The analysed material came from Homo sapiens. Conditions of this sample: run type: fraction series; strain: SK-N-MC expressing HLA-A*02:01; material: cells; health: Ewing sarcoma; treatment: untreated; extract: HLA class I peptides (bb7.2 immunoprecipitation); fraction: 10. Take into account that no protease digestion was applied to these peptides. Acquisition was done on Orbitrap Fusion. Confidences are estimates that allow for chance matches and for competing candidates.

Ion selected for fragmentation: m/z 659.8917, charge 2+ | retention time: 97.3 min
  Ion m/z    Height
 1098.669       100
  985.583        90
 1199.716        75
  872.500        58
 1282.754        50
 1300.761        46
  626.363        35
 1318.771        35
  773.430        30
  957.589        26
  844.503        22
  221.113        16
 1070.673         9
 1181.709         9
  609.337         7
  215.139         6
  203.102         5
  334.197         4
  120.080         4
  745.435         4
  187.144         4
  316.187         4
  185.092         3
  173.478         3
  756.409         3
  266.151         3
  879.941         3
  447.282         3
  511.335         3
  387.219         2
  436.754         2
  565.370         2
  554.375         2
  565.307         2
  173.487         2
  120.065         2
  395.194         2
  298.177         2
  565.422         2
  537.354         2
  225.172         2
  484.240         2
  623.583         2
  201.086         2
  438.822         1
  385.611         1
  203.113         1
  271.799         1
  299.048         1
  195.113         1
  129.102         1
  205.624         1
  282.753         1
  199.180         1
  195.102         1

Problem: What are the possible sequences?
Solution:
1. RLIQDFVLLTT 0.99

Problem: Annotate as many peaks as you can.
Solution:
120.065 → y(1)+
120.080 → imm. F
187.144 → int LT-CO
203.102 → y(2)-H2O+
215.139 → int LT
221.113 → y(2)+
316.187 → y(3)-H2O+
334.197 → y(3)+
387.219 → b(6)++
436.754 → b(7)++
447.282 → y(4)+
511.335 → b(4)+
609.337 → b(5)-NH3+
626.363 → b(5)+
745.435 → a(6)+
756.409 → b(6)-NH3+
773.430 → b(6)+
844.503 → a(7)+
872.500 → b(7)+
957.589 → a(8)+
985.583 → b(8)+
1070.673 → a(9)+
1098.669 → b(9)+
1181.709 → b(10)-H2O+
1199.716 → b(10)+
1318.771 → p+

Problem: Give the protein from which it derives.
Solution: SH3 domain-binding protein 4 (SH3BP4, Q9P0V3), residues 839 to 849.

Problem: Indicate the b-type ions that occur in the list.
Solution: b4, b5, b6, b7, b8, b9 and b10.